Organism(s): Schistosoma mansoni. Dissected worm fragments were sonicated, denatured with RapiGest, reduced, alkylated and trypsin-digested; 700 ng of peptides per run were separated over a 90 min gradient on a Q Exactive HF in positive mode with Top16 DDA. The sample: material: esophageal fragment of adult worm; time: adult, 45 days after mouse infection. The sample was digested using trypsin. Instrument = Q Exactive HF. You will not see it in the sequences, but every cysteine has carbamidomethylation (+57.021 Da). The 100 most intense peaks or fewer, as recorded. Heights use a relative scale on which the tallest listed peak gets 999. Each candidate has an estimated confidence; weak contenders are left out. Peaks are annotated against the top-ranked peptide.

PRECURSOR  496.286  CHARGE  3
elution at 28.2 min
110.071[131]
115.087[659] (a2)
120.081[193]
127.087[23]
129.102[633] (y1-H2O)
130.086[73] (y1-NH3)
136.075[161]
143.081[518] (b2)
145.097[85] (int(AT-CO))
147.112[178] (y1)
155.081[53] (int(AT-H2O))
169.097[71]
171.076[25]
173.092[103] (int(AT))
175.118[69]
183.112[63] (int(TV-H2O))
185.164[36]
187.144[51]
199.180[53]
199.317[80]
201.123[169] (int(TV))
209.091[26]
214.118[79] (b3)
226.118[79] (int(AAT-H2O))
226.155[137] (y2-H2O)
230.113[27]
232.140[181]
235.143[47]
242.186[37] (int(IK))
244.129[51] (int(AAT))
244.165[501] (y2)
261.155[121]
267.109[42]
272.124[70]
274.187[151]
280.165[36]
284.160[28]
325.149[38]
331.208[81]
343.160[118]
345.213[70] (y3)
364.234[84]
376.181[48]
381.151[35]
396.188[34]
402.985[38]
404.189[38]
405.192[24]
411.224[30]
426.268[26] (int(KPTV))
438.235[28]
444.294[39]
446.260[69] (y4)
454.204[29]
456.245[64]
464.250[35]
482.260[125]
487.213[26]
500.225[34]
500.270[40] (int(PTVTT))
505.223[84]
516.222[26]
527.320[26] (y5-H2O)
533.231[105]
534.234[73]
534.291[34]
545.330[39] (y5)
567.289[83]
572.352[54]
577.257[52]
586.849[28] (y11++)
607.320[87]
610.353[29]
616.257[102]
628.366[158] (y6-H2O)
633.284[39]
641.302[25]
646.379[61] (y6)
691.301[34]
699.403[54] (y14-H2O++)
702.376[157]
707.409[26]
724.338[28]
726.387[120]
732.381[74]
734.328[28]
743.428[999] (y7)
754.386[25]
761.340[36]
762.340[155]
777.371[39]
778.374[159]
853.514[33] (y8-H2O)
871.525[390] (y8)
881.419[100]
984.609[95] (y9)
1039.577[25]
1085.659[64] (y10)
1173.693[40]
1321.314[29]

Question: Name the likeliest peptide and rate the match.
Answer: AAATSTIKPTVTTPK (99%)
Probably co-isolated: IIHEGGFTQEDNK (3+, m/z 496.57): 261.155 = y2, 364.234 = b3, 376.181 = y3, 505.223 = y4, 607.320 = b6, 633.284 = y5, 734.328 = y6, 754.386 = b7